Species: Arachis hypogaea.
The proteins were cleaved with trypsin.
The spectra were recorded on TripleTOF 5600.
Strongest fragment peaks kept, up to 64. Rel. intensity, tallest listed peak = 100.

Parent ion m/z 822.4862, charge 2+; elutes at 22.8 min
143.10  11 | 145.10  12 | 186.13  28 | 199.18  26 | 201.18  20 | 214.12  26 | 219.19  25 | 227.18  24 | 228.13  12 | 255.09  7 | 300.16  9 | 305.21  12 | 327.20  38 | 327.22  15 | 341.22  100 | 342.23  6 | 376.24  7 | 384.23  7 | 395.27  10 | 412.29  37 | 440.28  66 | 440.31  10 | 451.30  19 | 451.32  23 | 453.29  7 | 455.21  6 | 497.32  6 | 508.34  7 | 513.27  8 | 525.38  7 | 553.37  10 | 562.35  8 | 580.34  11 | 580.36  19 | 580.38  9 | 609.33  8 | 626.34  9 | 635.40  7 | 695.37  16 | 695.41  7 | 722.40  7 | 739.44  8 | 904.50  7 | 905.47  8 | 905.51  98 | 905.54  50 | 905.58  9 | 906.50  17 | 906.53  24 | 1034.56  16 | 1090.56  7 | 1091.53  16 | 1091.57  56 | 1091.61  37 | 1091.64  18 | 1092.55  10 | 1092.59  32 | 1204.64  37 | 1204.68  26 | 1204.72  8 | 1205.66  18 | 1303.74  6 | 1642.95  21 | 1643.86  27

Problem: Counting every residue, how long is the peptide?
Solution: Peptide length = 12 residues.

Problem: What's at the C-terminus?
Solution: K (lysine).

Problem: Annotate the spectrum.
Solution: 199.18 [a2] | 227.18 [b2] | 305.21 [whole tag] | 327.20 [INV internal] | 341.22 [b3] | 412.29 [a4] | 440.28 [b4] | 451.32 [y1] | 525.38 [a5] | 553.37 [b5] | 562.35 [y2-H2O] | 580.36 [y2] | 722.40 [b7-NH3] | 739.44 [b7] | 905.54 [y5] | 1034.56 [y6] | 1091.61 [y7] | 1204.68 [y8] | 1303.74 [y9]

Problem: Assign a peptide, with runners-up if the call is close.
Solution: IINVIGEPIDEK[iTRAQ8plex], confident

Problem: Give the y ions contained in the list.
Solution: y1, y2, y5, y6, y7, y8 and y9.